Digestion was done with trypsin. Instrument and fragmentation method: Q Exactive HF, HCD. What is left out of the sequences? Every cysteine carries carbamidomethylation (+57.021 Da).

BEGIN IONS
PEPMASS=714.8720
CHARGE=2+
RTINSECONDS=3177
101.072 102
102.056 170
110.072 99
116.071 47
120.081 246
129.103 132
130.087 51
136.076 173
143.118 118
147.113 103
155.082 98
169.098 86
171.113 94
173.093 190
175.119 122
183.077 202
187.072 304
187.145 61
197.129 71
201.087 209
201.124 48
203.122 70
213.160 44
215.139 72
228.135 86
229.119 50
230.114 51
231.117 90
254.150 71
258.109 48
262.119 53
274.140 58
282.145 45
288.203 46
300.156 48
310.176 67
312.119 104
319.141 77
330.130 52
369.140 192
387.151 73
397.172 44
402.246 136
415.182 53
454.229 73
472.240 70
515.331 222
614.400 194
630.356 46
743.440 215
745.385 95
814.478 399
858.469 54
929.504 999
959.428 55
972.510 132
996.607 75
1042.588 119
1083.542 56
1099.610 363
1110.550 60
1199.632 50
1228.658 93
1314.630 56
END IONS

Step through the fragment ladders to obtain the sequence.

Precursor at m/z 714.8720 and 2+, hence neutral mass 1427.729 Da.

y series read C-terminus first; origin at water plus a proton (19.018):
y1 175.119: +156.101 = R
y2 288.203: +113.084 = L/I
y3 402.246: +114.043 = N
y4 515.331: +113.085 = L/I
y5 614.400: +99.069 = V
y6 743.440: +129.040 = E
y7 814.478: +71.038 = A
y8 929.504: +115.026 = D
y9 1042.588: +113.084 = L/I
y10 1099.610: +57.022 = G
y11 1228.658: +129.048 = E
Intact peptide (MH+) less the final y ion: 200.08 = a mass that would fit A + E

Starting from a proton (1.007), the b series reads from the N-terminus:
b2 201.087: +200.080 = a mass that would fit A + E
b3 330.130: +129.043 = E
b4 387.151: +57.021 = G

Putting the steps together: [200.080 Da]EGLDAEVLNLR. This is not a full sequence. Each L may be isoleucine.

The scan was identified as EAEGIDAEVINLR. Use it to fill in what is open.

The gap of 200.080 is EA, calculated 200.080.
Its calculated mass is 1427.726 Da, and the precursor gives 1427.729.

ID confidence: 0.99
Explained peaks: 175.119 y1, 288.203 y2, 402.246 y3, 515.331 y4, 614.400 y5, 743.440 y6, 814.478 y7, 929.504 y8, 1042.588 y9, 1099.610 y10, 1228.658 y11, 201.087 b2, 330.130 b3, 387.151 b4, 183.077 b2-18, 312.119 b3-18, 369.140 b4-18, 102.056 a1, 173.093 a2, 143.118 int(GI-28), 171.113 int(GI), 187.072 int(EG), 201.124 int(ID-28), 213.160 int(VI), 228.135 int(IN), 229.119 int(ID), 258.109 int(AEG), 282.145 int(EGI-18), 300.156 int(EGI), 415.182 int(EGID)